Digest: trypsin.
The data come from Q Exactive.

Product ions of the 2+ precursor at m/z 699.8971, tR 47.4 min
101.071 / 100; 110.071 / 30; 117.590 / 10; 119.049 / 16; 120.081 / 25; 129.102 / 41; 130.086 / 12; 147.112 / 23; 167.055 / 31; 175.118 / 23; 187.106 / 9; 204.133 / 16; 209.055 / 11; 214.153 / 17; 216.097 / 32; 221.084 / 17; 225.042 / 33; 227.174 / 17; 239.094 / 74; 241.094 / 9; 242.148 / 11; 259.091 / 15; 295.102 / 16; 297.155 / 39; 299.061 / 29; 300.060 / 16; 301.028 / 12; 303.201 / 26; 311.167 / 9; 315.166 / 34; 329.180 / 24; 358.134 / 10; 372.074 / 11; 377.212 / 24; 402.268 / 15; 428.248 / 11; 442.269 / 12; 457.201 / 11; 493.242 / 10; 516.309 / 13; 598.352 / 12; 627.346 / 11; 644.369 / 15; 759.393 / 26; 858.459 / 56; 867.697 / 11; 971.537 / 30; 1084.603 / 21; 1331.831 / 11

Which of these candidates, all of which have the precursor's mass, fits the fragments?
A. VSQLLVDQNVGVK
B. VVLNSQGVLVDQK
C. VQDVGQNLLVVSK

Pick A, VSQLLVDQNVGVK. The b and y ions that match come to 11 for A, 1 for B and 1 for C.

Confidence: 0.99
Labelled peaks:
101.071: imm(Q)
858.459: y8
129.102: y1-H2O
297.155: b3-H2O
315.166: b3
971.537: y9
759.393: y7
303.201: y3
329.180: int. SQL
147.112: y1
644.369: y6
402.268: y4
516.309: y5
130.086: y1-NH3
457.201: int. VDQN
428.248: b4
627.346: y6-NH3
358.134: int. DQN
311.167: int. SQL-H2O
187.106: b2